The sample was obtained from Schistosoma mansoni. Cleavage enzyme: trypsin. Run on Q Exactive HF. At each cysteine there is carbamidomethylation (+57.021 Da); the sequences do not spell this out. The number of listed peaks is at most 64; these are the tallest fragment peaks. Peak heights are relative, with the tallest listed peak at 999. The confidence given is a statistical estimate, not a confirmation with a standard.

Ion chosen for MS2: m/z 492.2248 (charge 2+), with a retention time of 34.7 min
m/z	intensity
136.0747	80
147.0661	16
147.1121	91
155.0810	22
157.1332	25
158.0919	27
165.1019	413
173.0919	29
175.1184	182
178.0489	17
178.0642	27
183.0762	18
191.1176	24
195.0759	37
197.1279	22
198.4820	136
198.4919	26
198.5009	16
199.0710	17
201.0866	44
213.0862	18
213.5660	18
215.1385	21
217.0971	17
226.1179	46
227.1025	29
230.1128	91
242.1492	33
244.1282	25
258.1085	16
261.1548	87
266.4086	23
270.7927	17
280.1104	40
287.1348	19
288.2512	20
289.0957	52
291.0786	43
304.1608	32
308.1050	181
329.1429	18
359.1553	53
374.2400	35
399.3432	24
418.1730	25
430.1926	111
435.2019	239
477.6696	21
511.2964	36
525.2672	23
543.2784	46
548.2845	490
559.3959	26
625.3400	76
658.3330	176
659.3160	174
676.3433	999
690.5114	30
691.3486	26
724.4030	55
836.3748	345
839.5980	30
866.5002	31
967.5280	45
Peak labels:
175.1184 y1
304.1608 y2
435.2019 y3
548.2845 y4
676.3433 y5
836.3748 y6
308.1050 b2
158.0919 y1-NH3
287.1348 y2-NH3
418.1730 y3-NH3
658.3330 y5-H2O
659.3160 y5-NH3
280.1104 a2
242.1492 int(QI)
289.0957 int(CQ)
Putative IDs: {"FCQIMER": "confident"}
PTMs: only the fixed ones; Monoisotopic mass: 982.4365 Da; From protein: NADH dehydrogenase [ubiquinone] iron-sulfur protein 5 (G4VNQ8); Protein positions: 97-103; Species: Schistosoma mansoni; Neutral mass: 982.435 Da
Probable co-eluting peptide: TQEALQAEEDKVNHLNK/4 at m/z 492.50, with y1 147.1121, b2 230.1128, y2 261.1548, b3 359.1553, y3 374.2400, b4 430.1926, y4 511.2964, b5 543.2784, y5 625.3400, y6 724.4030, y8 967.5280